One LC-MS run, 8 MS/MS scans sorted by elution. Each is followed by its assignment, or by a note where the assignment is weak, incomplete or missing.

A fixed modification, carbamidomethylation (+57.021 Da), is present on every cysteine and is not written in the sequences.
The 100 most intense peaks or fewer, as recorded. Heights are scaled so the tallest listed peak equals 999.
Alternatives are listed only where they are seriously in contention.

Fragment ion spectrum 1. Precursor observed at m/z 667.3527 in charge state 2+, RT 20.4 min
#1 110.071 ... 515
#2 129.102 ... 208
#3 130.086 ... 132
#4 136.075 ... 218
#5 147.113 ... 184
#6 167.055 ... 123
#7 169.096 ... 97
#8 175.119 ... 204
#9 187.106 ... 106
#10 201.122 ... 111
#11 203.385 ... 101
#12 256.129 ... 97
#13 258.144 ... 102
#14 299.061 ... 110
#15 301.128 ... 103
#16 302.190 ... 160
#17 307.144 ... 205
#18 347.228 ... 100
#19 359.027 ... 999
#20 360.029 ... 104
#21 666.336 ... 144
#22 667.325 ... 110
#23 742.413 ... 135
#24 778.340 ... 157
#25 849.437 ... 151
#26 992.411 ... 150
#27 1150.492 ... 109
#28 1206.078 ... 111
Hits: {"LSGNLGTTNEVTK": 0.90}
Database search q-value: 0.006 | Protein's organism: Phaeodactylum tricornutum
Assigned peaks: 129.102: y1-H2O+ | 147.113: y1+ | 849.437: y8+ | 130.086: y1-NH3+ | 201.122: b2+ | 258.144: b3+ | 347.228: y3+

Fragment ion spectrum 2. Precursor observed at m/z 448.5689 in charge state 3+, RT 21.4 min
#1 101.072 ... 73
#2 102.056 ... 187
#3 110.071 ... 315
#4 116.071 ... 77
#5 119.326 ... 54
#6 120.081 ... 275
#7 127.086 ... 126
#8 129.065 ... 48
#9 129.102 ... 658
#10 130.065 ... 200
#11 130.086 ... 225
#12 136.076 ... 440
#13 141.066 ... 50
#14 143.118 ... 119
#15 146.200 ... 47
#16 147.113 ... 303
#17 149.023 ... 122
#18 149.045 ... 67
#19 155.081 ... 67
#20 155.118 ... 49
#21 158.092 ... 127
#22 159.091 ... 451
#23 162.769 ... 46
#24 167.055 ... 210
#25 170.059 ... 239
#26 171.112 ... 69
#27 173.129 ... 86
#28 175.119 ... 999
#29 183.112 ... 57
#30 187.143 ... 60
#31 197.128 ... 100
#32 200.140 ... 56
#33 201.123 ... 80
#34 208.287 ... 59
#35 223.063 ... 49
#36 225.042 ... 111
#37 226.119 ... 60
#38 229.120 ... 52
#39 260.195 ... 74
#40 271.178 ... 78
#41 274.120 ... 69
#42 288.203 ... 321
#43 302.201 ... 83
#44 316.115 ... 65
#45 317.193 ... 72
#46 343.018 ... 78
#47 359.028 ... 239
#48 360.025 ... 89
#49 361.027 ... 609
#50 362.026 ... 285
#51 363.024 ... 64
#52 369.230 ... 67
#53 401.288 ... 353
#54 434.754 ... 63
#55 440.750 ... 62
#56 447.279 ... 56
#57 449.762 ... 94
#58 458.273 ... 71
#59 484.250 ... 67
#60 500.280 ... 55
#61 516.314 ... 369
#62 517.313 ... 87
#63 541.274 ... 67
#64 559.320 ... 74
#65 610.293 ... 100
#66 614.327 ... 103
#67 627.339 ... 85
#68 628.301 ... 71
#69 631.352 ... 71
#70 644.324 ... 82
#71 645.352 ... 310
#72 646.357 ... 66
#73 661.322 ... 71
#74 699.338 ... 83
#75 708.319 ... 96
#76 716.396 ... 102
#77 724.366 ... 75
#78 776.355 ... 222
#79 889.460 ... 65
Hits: {"KPGSNGSAEDLLR": 0.99}
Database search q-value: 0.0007 | Protein's organism: Phaeodactylum tricornutum
Assigned peaks: 175.119: y1+ | 516.314: y4+ | 401.288: y3+ | 288.203: y2+ | 645.352: y5+ | 102.056: imm E | 158.092: y1-NH3+ | 716.396: y6+ | 610.293: b7-H2O+ | 517.313: y4+ iso1 | 627.339: y5-H2O+ | 699.338: b8+ | 271.178: y2-NH3+ | 628.301: b7+ | 541.274: b6+ | 484.250: b5+ | 646.357: y5+ iso1 | 316.115: int AED

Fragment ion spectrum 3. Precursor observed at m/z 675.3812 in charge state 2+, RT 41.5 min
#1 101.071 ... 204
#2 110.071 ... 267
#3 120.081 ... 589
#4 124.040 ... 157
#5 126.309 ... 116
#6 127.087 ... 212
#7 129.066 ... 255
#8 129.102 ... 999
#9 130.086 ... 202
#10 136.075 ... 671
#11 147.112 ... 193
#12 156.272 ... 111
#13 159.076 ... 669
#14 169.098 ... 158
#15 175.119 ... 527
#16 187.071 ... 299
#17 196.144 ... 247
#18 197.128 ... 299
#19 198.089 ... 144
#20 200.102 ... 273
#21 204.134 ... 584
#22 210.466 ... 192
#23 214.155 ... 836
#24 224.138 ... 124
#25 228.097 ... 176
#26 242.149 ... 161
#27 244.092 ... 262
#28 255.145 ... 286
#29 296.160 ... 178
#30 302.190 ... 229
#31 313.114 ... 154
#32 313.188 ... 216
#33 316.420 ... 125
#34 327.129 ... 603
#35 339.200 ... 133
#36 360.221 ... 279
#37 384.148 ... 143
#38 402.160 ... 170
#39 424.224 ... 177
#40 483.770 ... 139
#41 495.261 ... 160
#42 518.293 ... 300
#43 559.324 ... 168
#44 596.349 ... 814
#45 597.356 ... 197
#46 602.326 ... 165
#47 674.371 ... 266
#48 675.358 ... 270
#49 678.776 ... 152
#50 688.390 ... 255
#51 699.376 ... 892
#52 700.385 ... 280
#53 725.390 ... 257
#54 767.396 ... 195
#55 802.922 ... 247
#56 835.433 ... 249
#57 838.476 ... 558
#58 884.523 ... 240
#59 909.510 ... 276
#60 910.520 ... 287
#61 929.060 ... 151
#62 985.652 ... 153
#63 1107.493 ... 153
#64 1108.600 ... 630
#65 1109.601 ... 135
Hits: {"QIAQALEGPVAPR": 0.99}
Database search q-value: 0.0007 | Protein's organism: Phaeodactylum tricornutum
Assigned peaks: 214.155: a2+ | 596.349: y6+ | 1108.600: y11+ | 838.476: y8+ | 175.119: y1+ | 910.520: y9+ iso1 | 255.145: y2-NH3+ | 909.510: y9+ | 725.390: y7+ | 313.188: b3+ | 101.071: a1+ | 597.356: y6+ iso1 | 296.160: b3-NH3+ | 242.149: b2+ | 1109.601: y11+ iso1 | 224.138: b2-H2O+

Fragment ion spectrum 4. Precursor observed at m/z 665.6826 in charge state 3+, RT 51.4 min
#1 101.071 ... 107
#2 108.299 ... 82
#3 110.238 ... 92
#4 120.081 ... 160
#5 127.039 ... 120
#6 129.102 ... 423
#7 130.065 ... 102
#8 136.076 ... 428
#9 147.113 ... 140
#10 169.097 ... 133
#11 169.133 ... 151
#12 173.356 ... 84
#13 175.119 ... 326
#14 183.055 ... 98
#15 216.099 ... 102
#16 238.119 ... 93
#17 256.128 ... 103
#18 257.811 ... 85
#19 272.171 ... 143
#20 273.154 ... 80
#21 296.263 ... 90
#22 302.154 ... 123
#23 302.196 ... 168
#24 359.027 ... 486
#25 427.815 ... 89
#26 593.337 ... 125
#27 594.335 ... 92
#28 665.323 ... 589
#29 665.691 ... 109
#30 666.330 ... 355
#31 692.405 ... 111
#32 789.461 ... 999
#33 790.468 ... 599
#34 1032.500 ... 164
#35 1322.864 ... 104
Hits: {"SAPPSAPSGAPASQPVFLGTR": 0.90}
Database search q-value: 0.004 | Protein's organism: Phaeodactylum tricornutum
Assigned peaks: 789.461: y7+ | 790.468: y7+ iso1 | 175.119: y1+ | 120.081: imm F | 593.337: y5+ | 692.405: y6+ | 101.071: imm Q | 256.128: b3+ | 216.099: int SGA | 238.119: b3-H2O+ | 594.335: y5+ iso1

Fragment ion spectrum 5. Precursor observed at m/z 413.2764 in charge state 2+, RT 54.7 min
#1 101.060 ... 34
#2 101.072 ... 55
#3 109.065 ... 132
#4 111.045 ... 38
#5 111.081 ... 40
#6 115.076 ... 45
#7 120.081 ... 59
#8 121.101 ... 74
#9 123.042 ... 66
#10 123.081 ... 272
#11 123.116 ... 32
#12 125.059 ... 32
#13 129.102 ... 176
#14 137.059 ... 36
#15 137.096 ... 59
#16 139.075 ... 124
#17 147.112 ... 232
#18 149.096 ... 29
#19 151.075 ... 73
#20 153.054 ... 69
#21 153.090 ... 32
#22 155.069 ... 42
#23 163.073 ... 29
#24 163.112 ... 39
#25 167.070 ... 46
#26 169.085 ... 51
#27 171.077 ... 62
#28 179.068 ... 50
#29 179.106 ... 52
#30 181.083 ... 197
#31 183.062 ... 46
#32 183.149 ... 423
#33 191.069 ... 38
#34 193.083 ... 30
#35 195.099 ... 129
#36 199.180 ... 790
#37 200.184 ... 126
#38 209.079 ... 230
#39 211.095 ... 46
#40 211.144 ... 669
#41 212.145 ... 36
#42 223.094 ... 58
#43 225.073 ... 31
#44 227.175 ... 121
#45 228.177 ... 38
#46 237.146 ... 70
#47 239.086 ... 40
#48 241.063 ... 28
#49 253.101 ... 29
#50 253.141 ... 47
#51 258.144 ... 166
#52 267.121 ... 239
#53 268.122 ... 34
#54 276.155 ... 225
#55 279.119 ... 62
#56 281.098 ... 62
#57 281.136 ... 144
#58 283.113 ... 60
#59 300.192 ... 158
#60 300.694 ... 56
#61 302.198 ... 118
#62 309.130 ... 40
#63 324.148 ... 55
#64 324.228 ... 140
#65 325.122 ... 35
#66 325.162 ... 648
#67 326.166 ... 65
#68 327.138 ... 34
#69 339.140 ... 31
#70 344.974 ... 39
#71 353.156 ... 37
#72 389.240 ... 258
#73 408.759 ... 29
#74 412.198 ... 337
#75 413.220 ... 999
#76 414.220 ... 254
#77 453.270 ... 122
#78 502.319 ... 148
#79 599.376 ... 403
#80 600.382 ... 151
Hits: {"LLPLIEK": 0.75, "LIPILEK": 0.20}
Assigned peaks (best match): 199.180: a2+ | 599.376: y5+ | 389.240: y3+ | 147.112: y1+ | 276.155: y2+ | 129.102: y1-H2O+ | 258.144: y2-H2O+ | 300.192: y5++ | 600.382: y5+ iso1 | 502.319: y4+ | 324.228: b3+ | 200.184: a2+ iso1 | 453.270: int PLIE | 227.175: b2+ | 300.694: y5++ iso1 | 228.177: b2+ iso1

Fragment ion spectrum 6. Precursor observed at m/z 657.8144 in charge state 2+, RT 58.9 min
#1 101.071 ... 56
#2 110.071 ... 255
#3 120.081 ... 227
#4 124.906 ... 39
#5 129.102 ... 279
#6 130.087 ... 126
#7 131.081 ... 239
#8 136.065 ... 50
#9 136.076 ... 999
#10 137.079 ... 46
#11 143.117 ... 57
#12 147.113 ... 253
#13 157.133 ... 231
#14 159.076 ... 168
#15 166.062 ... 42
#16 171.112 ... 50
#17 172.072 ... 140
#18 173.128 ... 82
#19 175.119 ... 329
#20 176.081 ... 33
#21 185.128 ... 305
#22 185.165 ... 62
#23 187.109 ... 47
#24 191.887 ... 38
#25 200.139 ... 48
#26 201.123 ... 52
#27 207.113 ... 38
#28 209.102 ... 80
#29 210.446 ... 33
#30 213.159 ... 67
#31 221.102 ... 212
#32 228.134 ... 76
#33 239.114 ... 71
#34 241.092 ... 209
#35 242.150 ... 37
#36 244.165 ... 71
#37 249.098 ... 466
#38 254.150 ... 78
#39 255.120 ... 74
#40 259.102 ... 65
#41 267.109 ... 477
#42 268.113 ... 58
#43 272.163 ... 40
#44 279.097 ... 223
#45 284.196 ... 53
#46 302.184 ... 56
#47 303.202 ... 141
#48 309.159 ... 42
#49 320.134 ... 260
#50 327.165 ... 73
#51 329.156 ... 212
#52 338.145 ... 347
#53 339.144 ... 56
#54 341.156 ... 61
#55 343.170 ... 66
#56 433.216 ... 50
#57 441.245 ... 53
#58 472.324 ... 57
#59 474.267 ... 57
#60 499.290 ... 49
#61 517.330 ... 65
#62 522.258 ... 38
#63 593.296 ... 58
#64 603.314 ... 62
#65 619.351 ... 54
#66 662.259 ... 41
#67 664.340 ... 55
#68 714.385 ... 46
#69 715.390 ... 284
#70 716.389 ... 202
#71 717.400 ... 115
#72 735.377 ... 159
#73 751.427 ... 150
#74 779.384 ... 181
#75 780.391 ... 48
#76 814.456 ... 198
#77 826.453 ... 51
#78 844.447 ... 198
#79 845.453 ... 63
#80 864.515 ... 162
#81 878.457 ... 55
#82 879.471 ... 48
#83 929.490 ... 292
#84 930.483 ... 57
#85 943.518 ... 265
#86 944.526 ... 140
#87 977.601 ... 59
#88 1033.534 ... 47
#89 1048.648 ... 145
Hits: {"SAYDVCM[Oxidation]ALLR": 0.99}
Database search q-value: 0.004 | Protein's organism: Phaeodactylum tricornutum
Assigned peaks: 136.076: imm Y | 175.119: y1+ | 929.490: y8-CH4SO+ | 715.390: y6-CH4SO+ | 131.081: a2+ | 716.389: y6-CH4SO+ iso1 | 814.456: y7-CH4SO+ | 779.384: y6+ | 159.076: b2+ | 472.324: y4+ | 878.457: y7+ | 619.351: y5+ | 780.391: y6+ iso1 | 137.079: imm Y iso1

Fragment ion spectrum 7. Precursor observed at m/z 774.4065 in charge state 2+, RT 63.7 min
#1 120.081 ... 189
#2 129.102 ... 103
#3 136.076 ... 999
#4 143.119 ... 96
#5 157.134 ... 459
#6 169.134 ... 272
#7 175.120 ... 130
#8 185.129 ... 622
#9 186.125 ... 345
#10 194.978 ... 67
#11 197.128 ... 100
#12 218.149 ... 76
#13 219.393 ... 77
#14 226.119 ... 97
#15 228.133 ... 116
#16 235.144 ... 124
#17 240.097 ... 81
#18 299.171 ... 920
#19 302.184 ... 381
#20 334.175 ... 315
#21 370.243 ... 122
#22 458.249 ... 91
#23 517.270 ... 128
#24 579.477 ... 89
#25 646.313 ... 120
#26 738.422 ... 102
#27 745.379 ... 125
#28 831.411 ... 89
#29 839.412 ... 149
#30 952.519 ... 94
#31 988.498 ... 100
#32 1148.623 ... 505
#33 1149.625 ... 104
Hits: {"GIYVQELVEGGNAAK": 0.90}
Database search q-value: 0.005 | Protein's organism: Phaeodactylum tricornutum
Assigned peaks: 136.076: imm Y | 334.175: b3+ | 517.270: y6+ | 745.379: y8+ | 646.313: y7+ | 129.102: y1-H2O+ | 143.119: a2+ | 218.149: y2+

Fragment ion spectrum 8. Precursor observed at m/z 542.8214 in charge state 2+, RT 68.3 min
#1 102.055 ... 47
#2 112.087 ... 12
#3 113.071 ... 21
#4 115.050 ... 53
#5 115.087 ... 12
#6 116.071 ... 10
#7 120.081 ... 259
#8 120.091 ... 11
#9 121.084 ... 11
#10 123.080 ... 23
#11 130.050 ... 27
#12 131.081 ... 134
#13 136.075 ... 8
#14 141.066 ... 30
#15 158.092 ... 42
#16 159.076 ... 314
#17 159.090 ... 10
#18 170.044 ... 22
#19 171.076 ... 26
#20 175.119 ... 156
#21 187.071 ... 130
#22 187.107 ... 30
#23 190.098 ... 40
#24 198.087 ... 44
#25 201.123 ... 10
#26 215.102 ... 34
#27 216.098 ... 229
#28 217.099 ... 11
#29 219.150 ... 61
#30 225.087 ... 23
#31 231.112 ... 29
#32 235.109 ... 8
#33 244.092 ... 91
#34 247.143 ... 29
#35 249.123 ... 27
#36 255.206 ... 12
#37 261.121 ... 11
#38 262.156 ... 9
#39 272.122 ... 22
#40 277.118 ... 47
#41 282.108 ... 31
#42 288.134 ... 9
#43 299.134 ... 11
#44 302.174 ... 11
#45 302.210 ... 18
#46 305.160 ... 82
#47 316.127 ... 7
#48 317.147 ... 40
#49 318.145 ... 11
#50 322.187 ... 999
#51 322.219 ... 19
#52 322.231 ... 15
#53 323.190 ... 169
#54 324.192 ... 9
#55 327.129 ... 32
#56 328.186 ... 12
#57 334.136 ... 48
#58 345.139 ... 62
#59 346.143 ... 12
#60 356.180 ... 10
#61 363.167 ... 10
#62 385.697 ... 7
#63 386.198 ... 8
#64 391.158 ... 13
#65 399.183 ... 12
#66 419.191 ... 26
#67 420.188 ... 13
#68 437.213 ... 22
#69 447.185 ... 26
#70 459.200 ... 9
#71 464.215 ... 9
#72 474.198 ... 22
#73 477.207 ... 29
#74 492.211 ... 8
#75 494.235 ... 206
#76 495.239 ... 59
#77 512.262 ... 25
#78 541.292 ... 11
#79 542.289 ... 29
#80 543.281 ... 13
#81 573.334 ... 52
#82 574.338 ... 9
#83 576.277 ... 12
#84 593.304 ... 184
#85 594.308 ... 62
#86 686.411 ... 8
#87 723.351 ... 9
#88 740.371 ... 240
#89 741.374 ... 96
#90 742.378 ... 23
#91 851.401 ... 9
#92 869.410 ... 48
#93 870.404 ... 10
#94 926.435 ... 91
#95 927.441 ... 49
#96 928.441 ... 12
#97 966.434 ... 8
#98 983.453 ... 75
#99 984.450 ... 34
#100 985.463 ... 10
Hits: {"DVLAIPTSIR": 0.90}
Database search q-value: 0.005 | Protein's organism: Phaeodactylum tricornutum
Assigned peaks: 175.119: y1+ | 573.334: y5+ | 158.092: y1-NH3+ | 215.102: b2+ | 187.107: a2+ | 328.186: b3+ | 112.087: imm R-NH3 | 574.338: y5+ iso1 | 686.411: y6+

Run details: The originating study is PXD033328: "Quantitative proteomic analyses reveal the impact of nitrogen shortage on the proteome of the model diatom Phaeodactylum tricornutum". Taxon: Phaeodactylum tricornutum. Recorded for this sample: strain: Pt1 CCMP2561; material: cells; time: 7 days. Cleavage enzyme: trypsin. The fragmentation method was HCD, and the measurements were made on Q Exactive HF.